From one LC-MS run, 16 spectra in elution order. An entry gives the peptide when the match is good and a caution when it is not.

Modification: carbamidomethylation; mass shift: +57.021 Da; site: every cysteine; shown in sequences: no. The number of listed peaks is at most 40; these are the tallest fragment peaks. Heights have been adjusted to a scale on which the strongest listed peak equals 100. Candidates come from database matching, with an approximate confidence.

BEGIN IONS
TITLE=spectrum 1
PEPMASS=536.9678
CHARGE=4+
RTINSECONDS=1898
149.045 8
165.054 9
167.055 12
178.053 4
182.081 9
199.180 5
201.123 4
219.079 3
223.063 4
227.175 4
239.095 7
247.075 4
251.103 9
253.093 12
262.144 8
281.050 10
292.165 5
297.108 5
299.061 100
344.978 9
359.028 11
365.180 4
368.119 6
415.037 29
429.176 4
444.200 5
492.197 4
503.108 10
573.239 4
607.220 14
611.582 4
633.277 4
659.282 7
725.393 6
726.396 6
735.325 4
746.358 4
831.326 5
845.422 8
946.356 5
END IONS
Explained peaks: nothing assigned
Best match: no peptide assigned

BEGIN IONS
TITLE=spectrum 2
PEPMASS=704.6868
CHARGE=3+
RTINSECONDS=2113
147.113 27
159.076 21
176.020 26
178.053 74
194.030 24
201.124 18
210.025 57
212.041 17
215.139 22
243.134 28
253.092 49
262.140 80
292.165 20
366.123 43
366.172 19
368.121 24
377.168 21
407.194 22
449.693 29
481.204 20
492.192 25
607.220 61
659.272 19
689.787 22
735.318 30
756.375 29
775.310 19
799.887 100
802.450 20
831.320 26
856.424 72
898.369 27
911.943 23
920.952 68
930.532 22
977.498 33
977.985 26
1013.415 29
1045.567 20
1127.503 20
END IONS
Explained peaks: {"y6": 802.450, "y7 +K": 930.532, "y8 +D": 1045.567, "y12++": 756.375, "y13++ +S": 799.887, "y14++ +L": 856.424, "y15++ +E": 920.952, "y16++ +I": 977.498, "b2 +SA": 159.076, "y15-H2O++": 911.943, "int. YDK": 407.194}
Best match: SAIELSTSDYDKEKLQER
Estimated probability: 90%
Other candidates: nothing close

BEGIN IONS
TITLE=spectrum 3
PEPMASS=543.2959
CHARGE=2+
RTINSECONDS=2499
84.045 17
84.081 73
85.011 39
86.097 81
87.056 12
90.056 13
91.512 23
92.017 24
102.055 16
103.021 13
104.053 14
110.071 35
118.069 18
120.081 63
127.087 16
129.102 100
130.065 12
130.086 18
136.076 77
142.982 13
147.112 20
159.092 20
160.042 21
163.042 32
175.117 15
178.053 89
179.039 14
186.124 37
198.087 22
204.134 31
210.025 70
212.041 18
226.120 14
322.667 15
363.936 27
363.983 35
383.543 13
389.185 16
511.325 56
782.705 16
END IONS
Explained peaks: nothing assigned
Best match: no peptide assigned

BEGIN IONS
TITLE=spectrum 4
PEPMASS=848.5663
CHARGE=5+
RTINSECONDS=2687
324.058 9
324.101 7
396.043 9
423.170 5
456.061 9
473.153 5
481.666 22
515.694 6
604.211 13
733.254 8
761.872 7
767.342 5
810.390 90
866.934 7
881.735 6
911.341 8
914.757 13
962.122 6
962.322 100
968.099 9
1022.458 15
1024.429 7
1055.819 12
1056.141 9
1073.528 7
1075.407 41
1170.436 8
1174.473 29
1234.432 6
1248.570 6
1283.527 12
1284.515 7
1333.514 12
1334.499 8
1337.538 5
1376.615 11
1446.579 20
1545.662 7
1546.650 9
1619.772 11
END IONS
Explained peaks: {"y11": 1073.528, "y15++": 761.872, "y16 +P": 1619.772, "y16++": 810.390, "y17++ +I": 866.934, "y25+++": 881.735, "y26+++ +V": 914.757, "y27+++ +C": 968.099, "y28+++ +Y": 1022.458, "b5": 604.211, "b6 +E": 733.254, "b8 +ND": 962.322, "b8++": 481.666, "b9 +I": 1075.407, "b10 +V": 1174.473, "b11 +Y": 1337.538, "b8-NH3++": 473.153, "int. YC": 324.101, "int. VYC": 423.170}
Best match: DRGCDENDIVYCVDDDDDHVVIPPQSHSEASNAAAQPK
Estimated probability: 90%
Other candidates: nothing close

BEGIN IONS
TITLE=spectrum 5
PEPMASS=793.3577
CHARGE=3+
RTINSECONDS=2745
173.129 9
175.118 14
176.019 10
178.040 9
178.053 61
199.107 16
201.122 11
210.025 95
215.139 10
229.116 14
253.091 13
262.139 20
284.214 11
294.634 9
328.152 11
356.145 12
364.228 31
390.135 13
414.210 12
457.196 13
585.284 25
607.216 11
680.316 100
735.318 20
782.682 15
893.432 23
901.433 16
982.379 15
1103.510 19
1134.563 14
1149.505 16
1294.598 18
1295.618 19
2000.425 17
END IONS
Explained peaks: {"y1 +R": 175.118, "y5": 680.316, "y7 +NV": 893.432, "y10 +GAI": 1134.563, "y11 +C": 1294.598, "b2 +TP": 199.107, "b3 +E": 328.152, "b4 +E": 457.196, "int. PEE": 356.145}
Best match: TPEEFSQGHACGAINVPYMNR
Estimated probability: 90%
Other candidates: nothing close

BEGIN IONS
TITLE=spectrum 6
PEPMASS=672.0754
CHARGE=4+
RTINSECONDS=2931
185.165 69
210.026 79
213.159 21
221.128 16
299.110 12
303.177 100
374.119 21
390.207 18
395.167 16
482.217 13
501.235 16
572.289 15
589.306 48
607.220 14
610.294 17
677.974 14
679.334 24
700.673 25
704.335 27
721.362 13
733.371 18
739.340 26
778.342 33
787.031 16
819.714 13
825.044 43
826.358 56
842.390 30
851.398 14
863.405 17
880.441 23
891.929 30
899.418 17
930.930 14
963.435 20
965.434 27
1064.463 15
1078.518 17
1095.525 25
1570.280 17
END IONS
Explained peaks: {"y2 +QR": 303.177, "y6": 739.340, "y7 +S": 826.358, "y8 +H": 963.435, "y8++": 482.217, "y9 +T": 1064.463, "y14++": 778.342, "y15++ +K": 842.390, "y16++ +V": 891.929, "y19+++ +FGI": 700.673, "y22+++ +DEE": 825.044, "b2 +VL": 213.159, "a2": 185.165, "int. DEE": 374.119}
Best match: VLDEEFGIVKGTMTTTHSYTGDQR
Estimated probability: 90%
Other candidates: nothing close

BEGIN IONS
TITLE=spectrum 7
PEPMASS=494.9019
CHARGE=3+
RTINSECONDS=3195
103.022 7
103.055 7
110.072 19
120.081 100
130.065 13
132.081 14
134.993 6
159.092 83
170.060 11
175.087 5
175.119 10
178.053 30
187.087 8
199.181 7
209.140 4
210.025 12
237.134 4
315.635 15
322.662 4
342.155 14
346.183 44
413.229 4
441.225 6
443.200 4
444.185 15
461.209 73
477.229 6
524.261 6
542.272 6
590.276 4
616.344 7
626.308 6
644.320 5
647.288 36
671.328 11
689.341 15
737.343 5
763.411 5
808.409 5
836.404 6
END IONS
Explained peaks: {"y1 +R": 175.119, "y3 +HE": 441.225, "y4 +T": 542.272, "b5": 626.308, "b10++": 590.276, "y4-H2O": 524.261, "imm(H)": 110.072, "imm(F)": 120.081}
Best match: LFFMSMSPTHER
Estimated probability: 30%
Other candidates: nothing close

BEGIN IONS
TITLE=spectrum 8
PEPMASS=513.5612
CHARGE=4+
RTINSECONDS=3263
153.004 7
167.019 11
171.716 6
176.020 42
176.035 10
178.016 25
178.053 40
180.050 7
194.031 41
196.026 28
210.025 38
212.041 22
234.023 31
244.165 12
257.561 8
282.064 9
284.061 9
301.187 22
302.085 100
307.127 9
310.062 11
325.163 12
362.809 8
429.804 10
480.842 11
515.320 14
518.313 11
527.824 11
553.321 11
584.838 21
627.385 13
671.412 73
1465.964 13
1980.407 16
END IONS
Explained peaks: {"y2 +PK": 244.165, "y3 +G": 301.187, "y5 +TL": 515.320, "y7 +GV": 671.412, "b6": 627.385, "b11++": 584.838, "b10-H2O++": 518.313}
Best match: KLQTGVNKLADLVGVTLGPK
Estimated probability: 90%
Other candidates: nothing close

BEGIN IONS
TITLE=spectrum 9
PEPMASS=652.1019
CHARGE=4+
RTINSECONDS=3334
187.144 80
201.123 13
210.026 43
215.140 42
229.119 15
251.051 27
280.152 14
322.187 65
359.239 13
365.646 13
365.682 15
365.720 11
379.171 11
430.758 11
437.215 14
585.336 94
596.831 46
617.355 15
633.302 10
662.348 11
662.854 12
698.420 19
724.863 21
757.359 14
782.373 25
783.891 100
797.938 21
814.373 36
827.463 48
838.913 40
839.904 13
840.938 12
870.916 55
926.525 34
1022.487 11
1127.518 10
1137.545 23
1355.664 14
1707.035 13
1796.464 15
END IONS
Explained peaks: {"y3 +IAR": 359.239, "y5 +PE": 585.336, "y6 +L": 698.420, "y7 +E": 827.463, "y8 +V": 926.525, "b11++": 596.831, "b12++ +M": 662.348, "b14++ +QD": 783.891, "b12++ isotope": 662.854}
Best match: GIMKPRPVSPEMQDIVELPEIAR
Estimated probability: 90%
Other candidates: nothing close

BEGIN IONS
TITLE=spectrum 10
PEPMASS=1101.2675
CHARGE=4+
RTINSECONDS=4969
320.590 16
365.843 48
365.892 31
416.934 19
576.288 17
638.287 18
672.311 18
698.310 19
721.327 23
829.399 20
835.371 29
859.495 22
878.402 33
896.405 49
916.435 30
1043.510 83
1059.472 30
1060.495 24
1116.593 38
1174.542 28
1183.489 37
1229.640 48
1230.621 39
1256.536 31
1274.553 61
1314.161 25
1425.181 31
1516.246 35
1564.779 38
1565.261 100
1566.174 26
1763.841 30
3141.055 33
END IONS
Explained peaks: {"y8": 859.495, "y10 +EQ": 1116.593, "y23++": 1314.161, "y26++ +PCF": 1516.246, "y27++ +P": 1564.779, "y27+++": 1043.510, "b8": 896.405, "b9 +Y": 1059.472, "b11 +NT": 1274.553, "b8-H2O": 878.402, "b11-H2O": 1256.536}
Best match: IHDENSSLYNTPPCFGIYMCGLVFEDLLEQGGLKEVEK
Estimated probability: 60%
Other candidates: nothing close

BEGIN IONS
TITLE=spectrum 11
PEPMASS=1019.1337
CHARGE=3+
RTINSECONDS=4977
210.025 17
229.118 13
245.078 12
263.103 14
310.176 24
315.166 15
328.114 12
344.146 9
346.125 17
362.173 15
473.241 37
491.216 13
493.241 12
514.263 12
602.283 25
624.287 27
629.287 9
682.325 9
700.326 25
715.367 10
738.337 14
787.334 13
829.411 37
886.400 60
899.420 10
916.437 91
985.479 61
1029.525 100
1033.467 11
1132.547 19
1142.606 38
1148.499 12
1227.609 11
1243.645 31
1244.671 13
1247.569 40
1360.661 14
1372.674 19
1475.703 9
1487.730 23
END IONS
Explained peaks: {"y9": 1033.467, "y10 +D": 1148.499, "y16++": 899.420, "b6": 629.287, "b7 +A": 700.326, "b10 +DGL": 985.479, "y8-H2O": 886.400, "b7-H2O": 682.325}
Best match: [+42.0106]-MGADIVADGLTDGPPDRLADEPPEGFSDR
Estimated probability: 20%
Other candidates: VNHM[+15.9949]VYDYCTDKSRFPVPPPECSAGI, probability 5%
Another sequence also explains some of the peaks.

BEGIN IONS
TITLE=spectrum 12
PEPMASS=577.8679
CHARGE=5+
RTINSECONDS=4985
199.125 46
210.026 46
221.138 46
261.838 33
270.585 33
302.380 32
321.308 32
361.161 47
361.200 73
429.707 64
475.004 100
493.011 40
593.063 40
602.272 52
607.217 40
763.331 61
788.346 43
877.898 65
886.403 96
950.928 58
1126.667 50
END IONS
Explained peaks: nothing assigned
Best match: no reliable match

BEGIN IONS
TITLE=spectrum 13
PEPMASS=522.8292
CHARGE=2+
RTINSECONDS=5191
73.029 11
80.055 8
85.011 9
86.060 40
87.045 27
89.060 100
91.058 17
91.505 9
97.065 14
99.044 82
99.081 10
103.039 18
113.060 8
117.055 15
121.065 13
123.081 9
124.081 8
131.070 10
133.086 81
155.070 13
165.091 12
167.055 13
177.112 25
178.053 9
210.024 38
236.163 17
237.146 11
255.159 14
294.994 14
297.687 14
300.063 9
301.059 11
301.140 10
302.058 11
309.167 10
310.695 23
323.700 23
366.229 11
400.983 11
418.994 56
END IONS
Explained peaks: nothing assigned
Best match: unassigned

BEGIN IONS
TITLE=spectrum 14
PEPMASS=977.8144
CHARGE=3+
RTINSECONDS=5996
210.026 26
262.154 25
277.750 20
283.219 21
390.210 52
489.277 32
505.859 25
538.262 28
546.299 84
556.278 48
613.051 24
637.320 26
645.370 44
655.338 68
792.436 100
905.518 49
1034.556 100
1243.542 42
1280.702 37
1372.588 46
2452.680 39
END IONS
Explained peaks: {"y2 +SR": 262.154, "y4 +GA": 390.210, "y5 +V": 489.277, "y6 +G": 546.299, "y7 +V": 645.370, "y8 +F": 792.436, "y9 +L": 905.518, "y10 +E": 1034.556, "y12 +FV": 1280.702, "b7": 556.278, "b8 +V": 655.338, "b7-H2O": 538.262, "b8-H2O": 637.320}
Best match: AVAGEAGVPFFSCAASEFVELFVGVGASR
Estimated probability: 90%
Other candidates: nothing close

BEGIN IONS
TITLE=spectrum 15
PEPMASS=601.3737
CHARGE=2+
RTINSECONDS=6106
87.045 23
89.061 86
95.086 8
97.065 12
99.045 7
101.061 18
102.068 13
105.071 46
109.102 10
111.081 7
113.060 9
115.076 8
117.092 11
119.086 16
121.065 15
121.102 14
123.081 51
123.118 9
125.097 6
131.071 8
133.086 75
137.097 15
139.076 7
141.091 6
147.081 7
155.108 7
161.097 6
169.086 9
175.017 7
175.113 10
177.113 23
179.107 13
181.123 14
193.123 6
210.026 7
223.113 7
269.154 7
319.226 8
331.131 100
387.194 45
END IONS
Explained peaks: nothing assigned
Best match: none found

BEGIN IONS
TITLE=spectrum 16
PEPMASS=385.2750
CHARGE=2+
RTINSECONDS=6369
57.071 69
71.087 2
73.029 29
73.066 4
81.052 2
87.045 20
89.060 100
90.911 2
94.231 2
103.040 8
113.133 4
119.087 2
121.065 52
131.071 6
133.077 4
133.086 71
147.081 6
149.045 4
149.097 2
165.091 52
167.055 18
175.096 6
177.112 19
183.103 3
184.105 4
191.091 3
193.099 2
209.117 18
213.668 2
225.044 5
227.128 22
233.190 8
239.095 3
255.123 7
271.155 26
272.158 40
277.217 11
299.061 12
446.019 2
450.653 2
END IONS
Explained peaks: nothing assigned
Best match: unassigned

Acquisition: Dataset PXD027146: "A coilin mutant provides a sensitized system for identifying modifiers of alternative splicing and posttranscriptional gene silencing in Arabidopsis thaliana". Taxon: Arabidopsis thaliana. Conditions of this sample: strain: Col-0; material: seedlings; time: 2 weeks old. The digestion used trypsin. MS2 spectra: HCD, acquired on Q Exactive.